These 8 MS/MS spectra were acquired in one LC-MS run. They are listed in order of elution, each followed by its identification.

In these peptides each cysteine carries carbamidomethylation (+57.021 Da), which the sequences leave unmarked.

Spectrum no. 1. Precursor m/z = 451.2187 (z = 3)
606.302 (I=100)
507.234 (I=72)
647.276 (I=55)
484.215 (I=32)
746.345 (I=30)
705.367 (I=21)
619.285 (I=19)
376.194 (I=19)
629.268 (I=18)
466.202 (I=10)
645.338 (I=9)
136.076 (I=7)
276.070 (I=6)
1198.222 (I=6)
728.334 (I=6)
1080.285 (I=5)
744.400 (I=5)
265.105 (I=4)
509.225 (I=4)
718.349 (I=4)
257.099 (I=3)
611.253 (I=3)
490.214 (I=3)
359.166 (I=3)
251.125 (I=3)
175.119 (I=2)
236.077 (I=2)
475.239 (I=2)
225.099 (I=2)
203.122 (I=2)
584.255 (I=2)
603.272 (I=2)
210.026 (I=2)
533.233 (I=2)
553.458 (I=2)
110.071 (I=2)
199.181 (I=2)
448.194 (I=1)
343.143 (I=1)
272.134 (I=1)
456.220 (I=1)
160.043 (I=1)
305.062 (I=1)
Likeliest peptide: HSSTAYVVMSNR (99%)
PTMs: none; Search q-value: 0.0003; Precursor neutral mass: 1350.634 Da
Assigned peaks: H immonium at 110.071 | Y immonium at 136.076 | y1+ at 175.119 | b2+ at 225.099 | y2-NH3+ at 272.134 | y3-NH3+ at 359.166 | y3+ at 376.194 | a5+ at 456.220 | b5-H2O+ at 466.202 | b5+ at 484.215 | y4-NH3+ at 490.214 | y4+ at 507.234 | y5+ at 606.302 | a6+ at 619.285 | b6-H2O+ at 629.268 | b6+ at 647.276 | y6+ at 705.367 | a7+ at 718.349 | b7-H2O+ at 728.334 | b7+ at 746.345

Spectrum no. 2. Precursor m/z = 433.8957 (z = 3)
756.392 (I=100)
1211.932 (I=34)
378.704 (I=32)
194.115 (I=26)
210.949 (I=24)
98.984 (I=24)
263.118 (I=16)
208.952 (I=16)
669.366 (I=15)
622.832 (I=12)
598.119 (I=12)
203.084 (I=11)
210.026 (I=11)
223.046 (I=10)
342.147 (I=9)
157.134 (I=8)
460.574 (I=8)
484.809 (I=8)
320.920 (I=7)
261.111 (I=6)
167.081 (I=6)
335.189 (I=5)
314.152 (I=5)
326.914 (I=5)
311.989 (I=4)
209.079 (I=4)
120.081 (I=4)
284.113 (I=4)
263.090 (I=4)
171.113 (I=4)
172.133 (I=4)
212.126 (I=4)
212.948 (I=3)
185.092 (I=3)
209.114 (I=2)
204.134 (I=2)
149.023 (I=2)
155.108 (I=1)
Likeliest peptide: EMVALSGGHTIGK (90%)
PTMs: none; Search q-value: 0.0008; Precursor neutral mass: 1298.665 Da
Assigned peaks: y2+ at 204.134 | y7++ at 335.189 | b3-H2O+ at 342.147 | y8++ at 378.704 | y7+ at 669.366 | y8+ at 756.392

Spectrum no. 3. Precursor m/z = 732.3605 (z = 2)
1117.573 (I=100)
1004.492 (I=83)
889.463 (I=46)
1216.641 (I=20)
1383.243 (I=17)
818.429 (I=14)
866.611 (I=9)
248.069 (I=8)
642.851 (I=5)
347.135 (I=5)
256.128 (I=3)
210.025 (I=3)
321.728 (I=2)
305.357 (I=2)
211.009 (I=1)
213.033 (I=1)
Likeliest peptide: SCVLDASEELGKR (90%)
PTMs: only the fixed ones; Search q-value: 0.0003; Precursor neutral mass: 1462.706 Da
Assigned peaks: b2+ at 248.069 | b3+ at 347.135 | y7+ at 818.429 | y8+ at 889.463 | y9+ at 1004.492 | y10+ at 1117.573 | y11+ at 1216.641

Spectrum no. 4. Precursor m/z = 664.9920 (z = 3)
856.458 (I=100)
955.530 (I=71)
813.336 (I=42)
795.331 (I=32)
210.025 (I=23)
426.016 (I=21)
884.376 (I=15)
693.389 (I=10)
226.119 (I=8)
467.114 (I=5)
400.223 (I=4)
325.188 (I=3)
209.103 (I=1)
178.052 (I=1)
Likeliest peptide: AHGACGGTTPQVYFNTAIK (90%)
PTMs: only the fixed ones; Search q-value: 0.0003; Precursor neutral mass: 1991.954 Da
Assigned peaks: b2+ at 209.103 | int PQ at 226.119 | int PQV at 325.188 | int NTAI at 400.223 | y6+ at 693.389 | b9-H2O+ at 795.331 | b9+ at 813.336 | y7+ at 856.458 | y8+ at 955.530

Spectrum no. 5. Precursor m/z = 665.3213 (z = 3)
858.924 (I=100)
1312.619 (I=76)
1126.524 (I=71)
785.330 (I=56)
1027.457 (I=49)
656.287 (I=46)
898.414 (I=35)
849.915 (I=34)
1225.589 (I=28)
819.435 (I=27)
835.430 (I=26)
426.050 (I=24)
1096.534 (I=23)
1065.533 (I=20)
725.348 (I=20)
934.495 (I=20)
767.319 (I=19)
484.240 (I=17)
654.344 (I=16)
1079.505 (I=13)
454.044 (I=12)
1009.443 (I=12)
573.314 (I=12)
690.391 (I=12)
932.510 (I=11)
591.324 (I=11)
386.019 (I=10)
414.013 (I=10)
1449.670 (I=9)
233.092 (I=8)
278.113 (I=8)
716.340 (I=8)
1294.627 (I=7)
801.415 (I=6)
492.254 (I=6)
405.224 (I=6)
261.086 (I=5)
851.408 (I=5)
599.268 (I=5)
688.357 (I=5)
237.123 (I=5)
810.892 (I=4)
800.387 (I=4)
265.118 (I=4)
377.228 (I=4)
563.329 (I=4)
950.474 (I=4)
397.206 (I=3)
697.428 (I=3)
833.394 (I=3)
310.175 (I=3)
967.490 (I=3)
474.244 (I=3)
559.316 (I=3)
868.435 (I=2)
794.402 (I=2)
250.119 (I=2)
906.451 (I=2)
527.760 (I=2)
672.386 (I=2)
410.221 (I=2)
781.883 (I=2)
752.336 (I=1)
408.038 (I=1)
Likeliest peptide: YNPGLHSVVELEGDSSYK (99%)
PTMs: none; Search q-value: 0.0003; Precursor neutral mass: 1992.942 Da
Assigned peaks: a2+ at 250.119 | b2-NH3+ at 261.086 | b2+ at 278.113 | y2+ at 310.175 | y3+ at 397.206 | int PGLH at 405.224 | y4+ at 484.240 | int PGLHS at 492.254 | int PGLHSV at 591.324 | y5+ at 599.268 | y6+ at 656.287 | y13-H2O++ at 716.340 | y13++ at 725.348 | b7-NH3+ at 752.336 | y7-H2O+ at 767.319 | y14++ at 781.883 | y7+ at 785.330 | y16-H2O++ at 849.915 | b8-NH3+ at 851.408 | y16++ at 858.924 | b8+ at 868.435 | y8+ at 898.414 | b9-NH3+ at 950.474 | b9+ at 967.490 | y9-H2O+ at 1009.443 | y9+ at 1027.457 | b10-NH3+ at 1079.505 | b10+ at 1096.534 | y10+ at 1126.524 | y11+ at 1225.589 | y12-H2O+ at 1294.627 | y12+ at 1312.619 | y13+ at 1449.670

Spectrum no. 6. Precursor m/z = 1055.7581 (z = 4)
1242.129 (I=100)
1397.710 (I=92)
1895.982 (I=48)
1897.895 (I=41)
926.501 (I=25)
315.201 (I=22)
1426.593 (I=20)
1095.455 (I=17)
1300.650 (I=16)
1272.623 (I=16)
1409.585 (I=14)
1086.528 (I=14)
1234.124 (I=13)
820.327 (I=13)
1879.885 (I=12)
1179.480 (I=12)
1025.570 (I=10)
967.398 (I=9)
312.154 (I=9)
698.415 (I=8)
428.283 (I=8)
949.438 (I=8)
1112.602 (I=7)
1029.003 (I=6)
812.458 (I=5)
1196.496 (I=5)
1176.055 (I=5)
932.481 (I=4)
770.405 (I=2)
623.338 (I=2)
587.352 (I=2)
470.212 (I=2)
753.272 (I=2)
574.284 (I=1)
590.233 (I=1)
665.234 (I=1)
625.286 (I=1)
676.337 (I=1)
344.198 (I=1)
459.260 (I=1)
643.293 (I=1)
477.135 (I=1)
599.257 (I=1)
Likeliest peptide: MVLSCNDFQTTEPVDPTIFKPLGNNECSVNNGNVIPAK (90%)
PTMs: only the fixed ones; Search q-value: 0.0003; Precursor neutral mass: 4219.003 Da
Assigned peaks: int PVD at 312.154 | y3+ at 315.201 | b3+ at 344.198 | y4+ at 428.283 | int PTIF at 459.260 | int SCND at 477.135 | int PTIFK at 587.352 | int PVDPTI at 623.338 | int PLGNNE at 625.286 | y7+ at 698.415 | y8+ at 812.458 | b7+ at 820.327 | y9+ at 926.501 | b8+ at 967.398 | y10+ at 1025.570 | y20++ at 1086.528 | b9+ at 1095.455 | y11+ at 1112.602 | b10-NH3+ at 1179.480 | b10+ at 1196.496 | y23++ at 1242.129 | y12+ at 1272.623 | y26++ at 1397.710 | b12+ at 1426.593 | y18-NH3+ at 1879.885

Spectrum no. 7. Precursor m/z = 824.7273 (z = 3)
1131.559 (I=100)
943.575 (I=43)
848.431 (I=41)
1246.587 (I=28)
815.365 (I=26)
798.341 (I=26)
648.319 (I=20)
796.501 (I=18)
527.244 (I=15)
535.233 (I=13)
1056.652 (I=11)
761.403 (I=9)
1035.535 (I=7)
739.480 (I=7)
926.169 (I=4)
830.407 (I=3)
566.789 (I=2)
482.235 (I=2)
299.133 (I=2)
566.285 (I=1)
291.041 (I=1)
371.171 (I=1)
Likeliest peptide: GFEGGGPNVPSNIDPWSIIGDESK (90%)
PTMs: none; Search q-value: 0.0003; Precursor neutral mass: 2471.160 Da
Assigned peaks: int PSN at 299.133 | int PWS at 371.171 | int PSNID at 527.244 | y5+ at 535.233 | y10++ at 566.285 | y6+ at 648.319 | y7+ at 761.403 | b9-NH3+ at 798.341 | b9+ at 815.365 | y8+ at 848.431 | y10+ at 1131.559 | y11+ at 1246.587

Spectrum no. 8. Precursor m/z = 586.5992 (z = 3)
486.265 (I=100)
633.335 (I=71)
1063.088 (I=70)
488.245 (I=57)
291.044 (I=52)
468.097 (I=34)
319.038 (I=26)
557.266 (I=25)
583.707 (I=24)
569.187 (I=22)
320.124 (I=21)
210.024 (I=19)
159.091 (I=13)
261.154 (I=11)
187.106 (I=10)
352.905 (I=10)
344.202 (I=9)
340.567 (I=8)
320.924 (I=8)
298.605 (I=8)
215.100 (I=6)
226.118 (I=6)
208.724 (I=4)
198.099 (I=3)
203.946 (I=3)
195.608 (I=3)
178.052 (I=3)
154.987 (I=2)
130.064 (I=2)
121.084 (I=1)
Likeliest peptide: FDGFDLDWEFPQNK (90%)
PTMs: none; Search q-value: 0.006; Precursor neutral mass: 1756.776 Da
Assigned peaks: W immonium at 159.091 | y2+ at 261.154 | b3+ at 320.124 | y4+ at 486.265 | y5+ at 633.335

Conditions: Digestion was done with trypsin. Tandem mass spectra were obtained on Q Exactive.